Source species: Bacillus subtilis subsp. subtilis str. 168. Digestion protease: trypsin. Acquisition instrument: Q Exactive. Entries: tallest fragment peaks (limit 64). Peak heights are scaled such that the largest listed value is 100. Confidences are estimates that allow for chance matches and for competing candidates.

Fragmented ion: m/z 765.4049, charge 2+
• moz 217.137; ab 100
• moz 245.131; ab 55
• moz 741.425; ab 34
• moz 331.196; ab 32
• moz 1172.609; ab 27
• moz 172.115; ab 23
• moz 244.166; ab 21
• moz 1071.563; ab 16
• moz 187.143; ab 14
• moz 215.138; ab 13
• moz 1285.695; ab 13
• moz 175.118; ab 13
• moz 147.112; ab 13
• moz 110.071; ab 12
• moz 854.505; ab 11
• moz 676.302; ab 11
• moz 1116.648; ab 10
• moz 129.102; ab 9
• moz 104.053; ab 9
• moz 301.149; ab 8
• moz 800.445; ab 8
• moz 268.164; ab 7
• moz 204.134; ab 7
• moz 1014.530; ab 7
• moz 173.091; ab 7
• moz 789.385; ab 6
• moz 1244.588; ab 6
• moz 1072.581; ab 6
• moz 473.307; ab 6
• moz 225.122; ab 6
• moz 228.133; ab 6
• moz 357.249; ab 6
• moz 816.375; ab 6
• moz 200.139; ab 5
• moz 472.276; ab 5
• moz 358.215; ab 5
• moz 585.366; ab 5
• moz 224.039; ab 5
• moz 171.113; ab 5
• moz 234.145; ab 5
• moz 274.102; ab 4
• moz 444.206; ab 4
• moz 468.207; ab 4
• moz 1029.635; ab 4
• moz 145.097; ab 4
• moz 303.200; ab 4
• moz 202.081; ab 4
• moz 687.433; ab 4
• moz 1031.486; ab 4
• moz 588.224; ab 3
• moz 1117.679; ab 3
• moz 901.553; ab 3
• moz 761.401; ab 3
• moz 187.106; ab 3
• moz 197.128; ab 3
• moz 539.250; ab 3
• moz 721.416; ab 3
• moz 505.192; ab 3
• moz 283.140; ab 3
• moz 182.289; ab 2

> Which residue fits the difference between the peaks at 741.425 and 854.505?
The gap equals 113.080 and corresponds to leucine or isoleucine (L/I), which has a residue mass of 113.084.

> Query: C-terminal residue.
Arginine, R.

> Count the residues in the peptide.
13 amino acid residues.

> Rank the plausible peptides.
[-17.0265]-QIENAHLPIQLDR 99%

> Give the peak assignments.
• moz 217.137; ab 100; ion unassigned
• moz 245.131; ab 55; ion unassigned
• moz 741.425; ab 34; ion y6
• moz 331.196; ab 32; ion unassigned
• moz 1172.609; ab 27; ion unassigned
• moz 172.115; ab 23; ion unassigned
• moz 244.166; ab 21; ion unassigned
• moz 1071.563; ab 16; ion unassigned
• moz 187.143; ab 14; ion unassigned
• moz 215.138; ab 13; ion unassigned
• moz 1285.695; ab 13; ion unassigned
• moz 175.118; ab 13; ion y1
• moz 147.112; ab 13; ion unassigned
• moz 110.071; ab 12; ion imm. H
• moz 854.505; ab 11; ion y7
• moz 676.302; ab 11; ion b6
• moz 1116.648; ab 10; ion unassigned
• moz 129.102; ab 9; ion unassigned
• moz 104.053; ab 9; ion unassigned
• moz 301.149; ab 8; ion unassigned
• moz 800.445; ab 8; ion unassigned
• moz 268.164; ab 7; ion unassigned
• moz 204.134; ab 7; ion unassigned
• moz 1014.530; ab 7; ion unassigned
• moz 173.091; ab 7; ion unassigned
• moz 789.385; ab 6; ion b7
• moz 1244.588; ab 6; ion unassigned
• moz 1072.581; ab 6; ion unassigned
• moz 473.307; ab 6; ion unassigned
• moz 225.122; ab 6; ion b2
• moz 228.133; ab 6; ion unassigned
• moz 357.249; ab 6; ion unassigned
• moz 816.375; ab 6; ion unassigned
• moz 200.139; ab 5; ion unassigned
• moz 472.276; ab 5; ion unassigned
• moz 358.215; ab 5; ion unassigned
• moz 585.366; ab 5; ion unassigned
• moz 224.039; ab 5; ion unassigned
• moz 171.113; ab 5; ion unassigned
• moz 234.145; ab 5; ion unassigned
• moz 274.102; ab 4; ion unassigned
• moz 444.206; ab 4; ion unassigned
• moz 468.207; ab 4; ion b4
• moz 1029.635; ab 4; ion unassigned
• moz 145.097; ab 4; ion unassigned
• moz 303.200; ab 4; ion unassigned
• moz 202.081; ab 4; ion unassigned
• moz 687.433; ab 4; ion unassigned
• moz 1031.486; ab 4; ion unassigned
• moz 588.224; ab 3; ion unassigned
• moz 1117.679; ab 3; ion unassigned
• moz 901.553; ab 3; ion unassigned
• moz 761.401; ab 3; ion unassigned
• moz 187.106; ab 3; ion unassigned
• moz 197.128; ab 3; ion a2
• moz 539.250; ab 3; ion unassigned
• moz 721.416; ab 3; ion unassigned
• moz 505.192; ab 3; ion unassigned
• moz 283.140; ab 3; ion unassigned
• moz 182.289; ab 2; ion unassigned

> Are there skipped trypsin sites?
Zero.

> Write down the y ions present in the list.
y1, y6 and y7.

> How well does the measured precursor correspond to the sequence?
theoretical_mz=765.4072; error=-3.0 ppm.

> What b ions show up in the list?
b2, b4, b6 and b7.